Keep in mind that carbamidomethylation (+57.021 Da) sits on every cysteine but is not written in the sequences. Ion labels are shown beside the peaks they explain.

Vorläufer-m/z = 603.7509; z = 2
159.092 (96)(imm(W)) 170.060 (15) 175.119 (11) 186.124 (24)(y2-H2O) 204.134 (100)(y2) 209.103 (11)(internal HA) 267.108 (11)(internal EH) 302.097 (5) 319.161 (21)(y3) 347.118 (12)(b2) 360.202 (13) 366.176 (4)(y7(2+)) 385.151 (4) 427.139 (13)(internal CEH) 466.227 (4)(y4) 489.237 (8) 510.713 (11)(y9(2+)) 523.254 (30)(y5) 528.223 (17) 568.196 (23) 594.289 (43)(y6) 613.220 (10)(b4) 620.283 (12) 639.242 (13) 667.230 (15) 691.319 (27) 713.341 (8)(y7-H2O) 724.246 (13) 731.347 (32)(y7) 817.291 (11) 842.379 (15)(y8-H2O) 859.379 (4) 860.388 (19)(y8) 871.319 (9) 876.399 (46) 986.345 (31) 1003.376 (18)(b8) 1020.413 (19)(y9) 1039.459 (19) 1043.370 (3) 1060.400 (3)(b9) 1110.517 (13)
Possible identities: {"WCEHAGFDGK": "99%"}
Modified residues: only the fixed ones
Elemental formula: C53H71N15O16S
Monoisotopic mass: 1205.4924 Da
Precursor error: -4.3 ppm
Matched intensity: 62%
Bond coverage: 9 of 9
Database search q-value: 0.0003
Neutral mass: 1205.487 Da

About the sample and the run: Organism(s): Salmo salar. Atlantic salmon were fed a fishmeal control diet or diets with soybean meal and/or Candida utilis yeast to study distal intestine responses and plasma proteome changes. Plasma from four fish per diet (fishmeal, soybean meal, soybean meal plus 200 g/kg C. utilis, fishmeal plus 200 g/kg C. utilis) was sampled after 30 days of feeding and analysed by label-free proteomics. Experimental condition: material: blood plasma. Cleavage enzyme: trypsin. The data come from Q Exactive.